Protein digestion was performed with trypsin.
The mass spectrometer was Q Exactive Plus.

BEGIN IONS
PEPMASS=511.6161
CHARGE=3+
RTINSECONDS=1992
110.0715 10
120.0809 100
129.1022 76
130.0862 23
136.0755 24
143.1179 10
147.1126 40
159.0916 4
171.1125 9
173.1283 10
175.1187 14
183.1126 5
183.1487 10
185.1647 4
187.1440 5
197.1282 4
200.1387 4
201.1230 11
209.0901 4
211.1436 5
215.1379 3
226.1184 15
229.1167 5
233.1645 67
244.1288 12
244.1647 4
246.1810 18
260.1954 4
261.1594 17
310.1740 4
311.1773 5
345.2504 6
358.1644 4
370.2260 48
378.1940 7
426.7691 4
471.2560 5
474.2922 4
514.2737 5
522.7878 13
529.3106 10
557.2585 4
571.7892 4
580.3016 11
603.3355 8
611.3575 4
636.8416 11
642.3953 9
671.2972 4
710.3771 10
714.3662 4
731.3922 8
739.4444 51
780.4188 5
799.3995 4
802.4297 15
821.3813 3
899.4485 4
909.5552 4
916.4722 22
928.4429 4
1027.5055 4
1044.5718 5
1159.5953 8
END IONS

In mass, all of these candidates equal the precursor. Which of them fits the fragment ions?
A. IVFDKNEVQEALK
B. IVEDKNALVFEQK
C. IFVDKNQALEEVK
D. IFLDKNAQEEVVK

Which one? D, IFLDKNAQEEVVK.

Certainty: high
Fragment assignments: 120.0809: imm. F; 129.1022: y_1-H2O; 130.0862: y_1-NH3; 147.1126: y_1; 173.1283: y_3++; 201.1230: internal LD-CO; 229.1167: internal LD; 233.1645: a_2; 244.1288: internal DK; 246.1810: y_2; 261.1594: b_2; 345.2504: y_3; 471.2560: b_4-H2O; 474.2922: y_4; 514.2737: y_9-NH3++; 522.7878: y_9++; 571.7892: y_10-NH3++; 580.3016: y_10++; 603.3355: y_5; 636.8416: y_11++; 710.3771: y_12++; 714.3662: y_6-NH3; 731.3922: y_6; 899.4485: y_8-NH3; 916.4722: y_8; 1044.5718: y_9; 1159.5953: y_10